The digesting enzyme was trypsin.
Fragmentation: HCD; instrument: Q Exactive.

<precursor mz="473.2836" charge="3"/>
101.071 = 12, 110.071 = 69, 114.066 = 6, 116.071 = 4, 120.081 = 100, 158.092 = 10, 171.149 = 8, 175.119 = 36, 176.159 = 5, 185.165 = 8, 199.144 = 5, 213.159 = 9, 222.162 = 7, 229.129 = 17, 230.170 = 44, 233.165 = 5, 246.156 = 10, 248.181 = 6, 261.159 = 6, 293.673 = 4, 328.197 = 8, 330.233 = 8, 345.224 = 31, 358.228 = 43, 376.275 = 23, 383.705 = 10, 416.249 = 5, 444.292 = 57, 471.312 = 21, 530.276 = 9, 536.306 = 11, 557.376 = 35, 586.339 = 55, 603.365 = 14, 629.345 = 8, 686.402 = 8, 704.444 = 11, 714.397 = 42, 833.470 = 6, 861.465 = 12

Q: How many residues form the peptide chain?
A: 10 amino acid residues.

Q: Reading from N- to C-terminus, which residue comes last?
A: R = arginine.

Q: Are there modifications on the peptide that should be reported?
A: Yes, the peptide bears a TMT 6/10/11-plex tag on the N-terminus.

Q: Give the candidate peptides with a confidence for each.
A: [+229.1629]-QIDQFLVVAR
Confidence in the match: confident

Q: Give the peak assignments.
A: Imm-Q = 101.071, Imm-F = 120.081, y1-NH3 = 158.092, int VV-CO = 171.149, y1 = 175.119, int LV-CO = 185.165, int VV = 199.144, int LV = 213.159, y2-NH3 = 229.129, cleaved tag = 230.170, int FL-CO = 233.165, y2 = 246.156, int FL = 261.159, y3-NH3 = 328.197, a1 = 330.233, y3 = 345.224, b1 = 358.228, y4 = 444.292, b2 = 471.312, y5 = 557.376, b3 = 586.339, a4 = 686.402, y6 = 704.444, b4 = 714.397, a5 = 833.470, b5 = 861.465

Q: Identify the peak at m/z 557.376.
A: m/z 557.376 is assigned as y5, that is, the last 5 residues (LVVAR), charge 1+.

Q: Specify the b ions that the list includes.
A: b1, b2, b3, b4 and b5.